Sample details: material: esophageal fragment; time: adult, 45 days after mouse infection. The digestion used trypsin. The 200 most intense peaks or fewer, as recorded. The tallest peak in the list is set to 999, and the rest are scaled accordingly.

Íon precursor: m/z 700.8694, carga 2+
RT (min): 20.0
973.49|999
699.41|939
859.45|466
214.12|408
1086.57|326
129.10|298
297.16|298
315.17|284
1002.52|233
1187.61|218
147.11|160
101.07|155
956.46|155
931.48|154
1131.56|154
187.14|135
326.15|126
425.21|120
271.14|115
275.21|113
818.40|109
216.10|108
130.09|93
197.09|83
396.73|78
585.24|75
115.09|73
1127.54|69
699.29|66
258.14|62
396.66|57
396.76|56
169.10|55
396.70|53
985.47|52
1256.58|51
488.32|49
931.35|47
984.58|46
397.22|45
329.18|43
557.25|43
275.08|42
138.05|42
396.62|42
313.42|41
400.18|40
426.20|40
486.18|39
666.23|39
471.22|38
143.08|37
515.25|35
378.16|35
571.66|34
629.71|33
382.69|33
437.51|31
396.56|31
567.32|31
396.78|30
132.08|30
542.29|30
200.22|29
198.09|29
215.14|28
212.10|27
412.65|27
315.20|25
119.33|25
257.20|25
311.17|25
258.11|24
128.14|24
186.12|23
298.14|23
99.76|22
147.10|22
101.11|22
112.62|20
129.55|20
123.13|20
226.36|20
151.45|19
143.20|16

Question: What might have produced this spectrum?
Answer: VNTLNC[+57.0215]PNNVKK
Conf.: 99%
Other contenders: none close

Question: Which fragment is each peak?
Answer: 101.11 = immonium K | 129.10 = y1-H2O | 130.09 = y1-NH3 | 147.11 = y1 | 186.12 = a2 | 187.14 = int TL-CO | 197.09 = b2-NH3 | 198.09 = int NT-H2O | 212.10 = int PN | 214.12 = b2 | 215.14 = int TL | 216.10 = int NT | 257.20 = y2-H2O | 275.08 = int NC[+57.0215] | 275.21 = y2 | 297.16 = b3-H2O | 298.14 = b3-NH3 | 311.17 = int NTL-H2O | 315.17 = b3 | 326.15 = int PNN | 329.18 = int NTL | 425.21 = int PNNV | 486.18 = int NC[+57.0215]PN | 488.32 = y4 | 542.29 = b5 | 859.45 = y7 | 956.46 = y8-NH3 | 973.49 = y8 | 1086.57 = y9 | 1187.61 = y10